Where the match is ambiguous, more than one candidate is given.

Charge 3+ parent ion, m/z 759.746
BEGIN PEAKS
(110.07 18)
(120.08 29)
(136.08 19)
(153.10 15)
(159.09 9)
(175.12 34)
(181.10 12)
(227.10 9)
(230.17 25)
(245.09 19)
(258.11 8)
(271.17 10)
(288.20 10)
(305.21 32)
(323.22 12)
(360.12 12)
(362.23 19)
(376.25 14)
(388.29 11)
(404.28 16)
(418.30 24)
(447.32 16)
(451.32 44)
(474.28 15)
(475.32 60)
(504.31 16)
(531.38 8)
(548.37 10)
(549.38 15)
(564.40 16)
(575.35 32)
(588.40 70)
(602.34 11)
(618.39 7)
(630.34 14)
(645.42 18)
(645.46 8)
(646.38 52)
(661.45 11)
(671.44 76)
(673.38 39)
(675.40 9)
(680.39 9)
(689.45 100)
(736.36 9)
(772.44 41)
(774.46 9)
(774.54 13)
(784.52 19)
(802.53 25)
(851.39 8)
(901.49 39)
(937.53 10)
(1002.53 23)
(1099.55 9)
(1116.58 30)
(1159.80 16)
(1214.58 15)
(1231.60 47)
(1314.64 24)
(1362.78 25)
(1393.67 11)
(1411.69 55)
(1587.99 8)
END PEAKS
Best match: [TMTpro]-GLLTIPM[Oxidation]DNTEVAQWLR
Estimated probability: 0.99
Modified residues: a TMTpro tag on the N-terminus and oxidation on M7
Formula: C95[13C]7H166N24[15N]2O30S
Calculated monoisotopic mass: 2276.2159 Da
Matched intensity: 61%
Bonds covered: 15 of 16
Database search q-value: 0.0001
Protein match: Golgi-specific brefeldin A-resistance guanine nucleotide exchange factor 1 (Gbf1, Q6DFZ1)
Observed mass: 2276.216 Da
Stretches of unproven order: P6-M7
Annotated peaks: 689.45: b4 | 671.44: b4-H2O | 588.40: b3 | 475.32: b2 | 1411.69: y12-CH4SO | 1231.60: y10 | 772.44: y6 | 901.49: y7 | 673.38: y5 | 175.12: y1 | 305.21: tag ion | 1116.58: y9 | 802.53: b5 | 1314.64: y11-CH4SO | 1002.53: y8 | 245.09: PM[Oxidation] internal | 784.52: b5-H2O | 362.23: b1 | 447.32: a2 | 1214.58: y10-NH3 | 474.28: y3 | 774.54: a5 | 360.12: PM[Oxidation]D internal | 602.34: y4 | 661.45: a4 | 288.20: y2 | 271.17: y2-NH3 | 159.09: W immonium | 1099.55: y9-NH3

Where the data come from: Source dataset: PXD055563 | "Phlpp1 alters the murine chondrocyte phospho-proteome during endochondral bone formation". organism=Mus musculus. Recorded for this sample: material: chondrocytes; extract: total protein (unenriched); fraction: 11. The sample was digested using trypsin. Spectra from Orbitrap Fusion Lumos.